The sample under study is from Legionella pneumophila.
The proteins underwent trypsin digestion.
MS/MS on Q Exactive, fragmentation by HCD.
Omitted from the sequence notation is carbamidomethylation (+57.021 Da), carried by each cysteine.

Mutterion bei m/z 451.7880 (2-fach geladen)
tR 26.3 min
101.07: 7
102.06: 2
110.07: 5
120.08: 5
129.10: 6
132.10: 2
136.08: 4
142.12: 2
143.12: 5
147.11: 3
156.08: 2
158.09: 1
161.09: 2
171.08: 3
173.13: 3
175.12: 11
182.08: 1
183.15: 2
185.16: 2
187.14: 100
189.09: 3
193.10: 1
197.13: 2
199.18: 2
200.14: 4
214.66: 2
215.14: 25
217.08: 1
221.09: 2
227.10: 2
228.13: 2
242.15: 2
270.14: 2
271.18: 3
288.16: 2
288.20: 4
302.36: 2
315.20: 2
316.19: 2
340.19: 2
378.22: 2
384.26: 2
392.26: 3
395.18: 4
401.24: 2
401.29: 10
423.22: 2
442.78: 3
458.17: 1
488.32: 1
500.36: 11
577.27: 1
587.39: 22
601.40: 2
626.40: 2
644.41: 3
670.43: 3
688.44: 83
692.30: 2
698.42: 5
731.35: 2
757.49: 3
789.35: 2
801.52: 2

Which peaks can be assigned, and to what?
158.09	y1-NH3+
161.09	int(TS-CO)
171.08	int(TS-H2O)
175.12	y1+
187.14	a2+
189.09	int(TS)
197.13	b2-H2O+
215.14	b2+
270.14	int(TSV-H2O)
271.18	y2-NH3+
288.16	int(TSV)
288.20	y2+
316.19	b3+
384.26	y3-NH3+
392.26	y7-H2O++
401.24	int(LTSV)
401.29	y3+
442.78	p-H2O++
500.36	y4+
587.39	y5+
670.43	y6-H2O+
688.44	y6+
801.52	y7+

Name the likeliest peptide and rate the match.
#1 TLTSVIIR (high, 99%)